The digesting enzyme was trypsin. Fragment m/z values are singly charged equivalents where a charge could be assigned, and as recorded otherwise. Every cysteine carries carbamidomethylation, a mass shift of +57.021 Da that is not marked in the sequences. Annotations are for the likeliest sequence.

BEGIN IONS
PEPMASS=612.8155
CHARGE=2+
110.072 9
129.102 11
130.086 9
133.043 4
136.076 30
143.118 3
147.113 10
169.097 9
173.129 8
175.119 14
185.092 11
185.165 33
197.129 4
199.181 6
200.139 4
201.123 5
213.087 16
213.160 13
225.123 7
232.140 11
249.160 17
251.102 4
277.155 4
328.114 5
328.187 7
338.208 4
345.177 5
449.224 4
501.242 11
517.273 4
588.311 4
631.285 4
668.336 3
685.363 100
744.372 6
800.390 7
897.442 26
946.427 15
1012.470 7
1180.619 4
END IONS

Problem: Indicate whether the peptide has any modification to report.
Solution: None.

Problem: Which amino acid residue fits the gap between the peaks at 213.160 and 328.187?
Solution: Gap: 115.027 | Match: aspartate (D) | Residue mass: 115.027

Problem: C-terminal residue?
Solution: Arginine [R].

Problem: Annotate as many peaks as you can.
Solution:
169.10: int PA
175.12: y1
185.09: int DP-28
185.17: a2
213.09: int DP
213.16: b2
328.11: int DPD
328.19: b3
449.22: y8^2+
517.27: y4
588.31: y5
668.34: y6-17
685.36: y6
800.39: y7
897.44: y8
1012.47: y9

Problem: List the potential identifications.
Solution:
#1 VLDPDPANVER [0.99]